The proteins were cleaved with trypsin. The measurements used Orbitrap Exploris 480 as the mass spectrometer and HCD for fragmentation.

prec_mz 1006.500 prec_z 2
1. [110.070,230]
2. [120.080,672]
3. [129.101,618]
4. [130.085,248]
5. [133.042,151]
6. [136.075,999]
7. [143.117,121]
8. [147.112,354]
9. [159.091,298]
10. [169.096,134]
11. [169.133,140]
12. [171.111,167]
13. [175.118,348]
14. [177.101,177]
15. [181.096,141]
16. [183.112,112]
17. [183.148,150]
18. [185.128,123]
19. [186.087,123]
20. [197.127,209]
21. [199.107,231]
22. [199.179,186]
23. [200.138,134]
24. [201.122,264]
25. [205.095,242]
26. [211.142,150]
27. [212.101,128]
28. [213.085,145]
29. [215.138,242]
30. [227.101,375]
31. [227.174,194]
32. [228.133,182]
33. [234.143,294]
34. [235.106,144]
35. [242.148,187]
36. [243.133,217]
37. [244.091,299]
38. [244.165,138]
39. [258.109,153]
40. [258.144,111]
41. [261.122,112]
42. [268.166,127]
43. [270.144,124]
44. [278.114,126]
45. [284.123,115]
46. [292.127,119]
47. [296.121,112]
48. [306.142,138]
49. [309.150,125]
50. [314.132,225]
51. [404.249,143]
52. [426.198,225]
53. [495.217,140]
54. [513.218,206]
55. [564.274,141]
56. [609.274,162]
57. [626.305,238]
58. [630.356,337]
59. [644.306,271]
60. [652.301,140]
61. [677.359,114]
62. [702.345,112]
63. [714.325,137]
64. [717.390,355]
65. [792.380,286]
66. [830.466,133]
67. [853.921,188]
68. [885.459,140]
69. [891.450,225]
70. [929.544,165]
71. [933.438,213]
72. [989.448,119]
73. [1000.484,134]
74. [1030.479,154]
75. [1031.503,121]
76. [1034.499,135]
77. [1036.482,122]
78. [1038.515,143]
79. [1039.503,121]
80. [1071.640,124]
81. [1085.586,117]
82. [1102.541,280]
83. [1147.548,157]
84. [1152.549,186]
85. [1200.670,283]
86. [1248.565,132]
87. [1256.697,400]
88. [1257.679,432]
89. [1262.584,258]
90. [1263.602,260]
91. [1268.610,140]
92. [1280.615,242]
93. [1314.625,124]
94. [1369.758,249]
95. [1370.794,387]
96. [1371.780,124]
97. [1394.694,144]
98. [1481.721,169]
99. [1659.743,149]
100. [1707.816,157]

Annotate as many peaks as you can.
147.112 (y1), 234.143 (y2), 404.249 (y4), 564.274 (y5), 677.359 (y6), 792.380 (y7), 891.450 (y8), 1038.515 (y9), 1152.549 (y10), 1280.615 (y11), 853.921 (y15^2+), 205.095 (b2), 306.142 (b3), 129.101 (y1-18), 130.085 (y1-17), 1262.584 (y11-18), 1263.602 (y11-17), 714.325 (b7-18), 177.101 (a2), 120.080 (Imm-F), 133.042 (Imm-C(cam))

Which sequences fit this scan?
GFTPESIQNFVDLC[Carbamidomethyl]GISK (confidence 90%)
Probably co-isolated: ENVTSIIGNGVVLSPAALMK (2+), giving 244.091 (b2), 630.356 (y6), 717.390 (y7), 929.544 (y9), 1256.697 (y13)